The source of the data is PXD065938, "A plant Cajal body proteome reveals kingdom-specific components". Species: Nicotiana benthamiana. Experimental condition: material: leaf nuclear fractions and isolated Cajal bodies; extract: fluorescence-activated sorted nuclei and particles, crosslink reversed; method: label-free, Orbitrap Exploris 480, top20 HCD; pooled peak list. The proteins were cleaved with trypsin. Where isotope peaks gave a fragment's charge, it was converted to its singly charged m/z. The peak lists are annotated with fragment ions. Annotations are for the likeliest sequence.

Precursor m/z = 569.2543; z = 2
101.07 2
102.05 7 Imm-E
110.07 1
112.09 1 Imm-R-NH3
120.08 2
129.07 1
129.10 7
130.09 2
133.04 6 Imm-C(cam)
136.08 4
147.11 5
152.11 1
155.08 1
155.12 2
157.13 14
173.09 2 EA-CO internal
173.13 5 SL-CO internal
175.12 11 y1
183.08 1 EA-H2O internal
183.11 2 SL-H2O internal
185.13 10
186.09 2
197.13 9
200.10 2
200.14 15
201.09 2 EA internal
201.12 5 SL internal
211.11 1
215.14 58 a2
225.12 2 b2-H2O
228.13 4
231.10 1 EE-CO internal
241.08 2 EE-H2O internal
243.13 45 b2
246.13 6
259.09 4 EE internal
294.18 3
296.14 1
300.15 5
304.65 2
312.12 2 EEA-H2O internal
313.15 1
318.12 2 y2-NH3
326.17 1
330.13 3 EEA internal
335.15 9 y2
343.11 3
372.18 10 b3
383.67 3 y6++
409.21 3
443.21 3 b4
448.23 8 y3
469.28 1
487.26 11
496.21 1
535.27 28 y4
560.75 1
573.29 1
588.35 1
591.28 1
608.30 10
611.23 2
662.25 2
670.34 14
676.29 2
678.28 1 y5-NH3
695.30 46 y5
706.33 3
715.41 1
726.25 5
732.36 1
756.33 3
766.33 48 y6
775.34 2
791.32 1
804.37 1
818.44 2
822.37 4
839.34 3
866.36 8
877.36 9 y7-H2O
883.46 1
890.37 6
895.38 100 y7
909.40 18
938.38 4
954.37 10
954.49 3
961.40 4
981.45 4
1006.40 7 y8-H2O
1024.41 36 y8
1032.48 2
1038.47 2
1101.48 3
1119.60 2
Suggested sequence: LEEAC(cam)SLC(cam)R
Assignment confidence: 99%
Modified residues: carbamidomethylation on C5 and carbamidomethylation on C8
Formula: C44H76N14O17S2
Monoisotopic mass: 1136.4954 Da
Precursor error: -1.2 ppm
Share of listed intensity explained: 65%
Order taken from the database: none